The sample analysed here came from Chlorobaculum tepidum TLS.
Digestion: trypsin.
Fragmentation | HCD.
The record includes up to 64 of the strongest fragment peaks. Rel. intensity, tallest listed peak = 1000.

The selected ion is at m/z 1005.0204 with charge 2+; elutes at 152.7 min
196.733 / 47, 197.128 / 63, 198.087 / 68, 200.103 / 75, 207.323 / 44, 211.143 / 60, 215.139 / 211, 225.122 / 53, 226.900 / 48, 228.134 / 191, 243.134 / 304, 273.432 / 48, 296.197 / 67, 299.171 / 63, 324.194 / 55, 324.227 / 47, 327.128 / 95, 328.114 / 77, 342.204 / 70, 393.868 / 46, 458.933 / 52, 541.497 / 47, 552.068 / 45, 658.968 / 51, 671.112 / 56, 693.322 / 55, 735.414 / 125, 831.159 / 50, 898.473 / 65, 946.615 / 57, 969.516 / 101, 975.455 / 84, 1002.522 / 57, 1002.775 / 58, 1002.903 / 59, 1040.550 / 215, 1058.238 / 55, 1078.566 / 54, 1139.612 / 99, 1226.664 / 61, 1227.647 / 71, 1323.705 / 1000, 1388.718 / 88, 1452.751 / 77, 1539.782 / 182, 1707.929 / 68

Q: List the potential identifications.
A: ELVQSEPSVAAYFTGAIAR [99%]

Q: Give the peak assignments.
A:
m/z 215.139: a2
m/z 225.122: b2-H2O
m/z 228.134: int. VQ
m/z 243.134: b2
m/z 324.194: b3-H2O
m/z 342.204: b3
m/z 735.414: y7
m/z 898.473: y8
m/z 969.516: y9
m/z 1040.550: y10
m/z 1139.612: y11
m/z 1226.664: y12
m/z 1323.705: y13
m/z 1452.751: y14
m/z 1539.782: y15